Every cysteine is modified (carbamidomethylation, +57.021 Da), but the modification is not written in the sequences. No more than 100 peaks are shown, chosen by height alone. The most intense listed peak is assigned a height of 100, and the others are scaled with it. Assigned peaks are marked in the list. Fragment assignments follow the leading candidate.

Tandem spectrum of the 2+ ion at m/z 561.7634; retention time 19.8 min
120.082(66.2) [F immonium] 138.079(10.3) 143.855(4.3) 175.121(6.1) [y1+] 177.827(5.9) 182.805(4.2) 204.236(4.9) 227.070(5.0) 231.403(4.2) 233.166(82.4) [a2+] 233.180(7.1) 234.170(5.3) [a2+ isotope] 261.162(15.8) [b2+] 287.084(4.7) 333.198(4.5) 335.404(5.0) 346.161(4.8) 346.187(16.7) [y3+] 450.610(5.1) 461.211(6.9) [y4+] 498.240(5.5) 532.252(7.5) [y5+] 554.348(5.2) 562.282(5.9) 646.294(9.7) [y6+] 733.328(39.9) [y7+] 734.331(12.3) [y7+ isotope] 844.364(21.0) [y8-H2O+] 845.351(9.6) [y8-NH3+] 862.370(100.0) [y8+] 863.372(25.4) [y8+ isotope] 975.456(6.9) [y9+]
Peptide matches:
1. FIESNADNGR (confident, 99%)
PTMs: none
Mass error: +1.9 ppm
Backbone bonds with an ion: 8 of 9
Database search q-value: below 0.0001
Neutral mass: 1121.512 Da

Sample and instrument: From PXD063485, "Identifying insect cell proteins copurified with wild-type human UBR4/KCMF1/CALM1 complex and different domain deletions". Taxonomy: Trichoplusia ni. The digestion used trypsin. Recorded with HCD fragmentation (instrument: Orbitrap Exploris 480).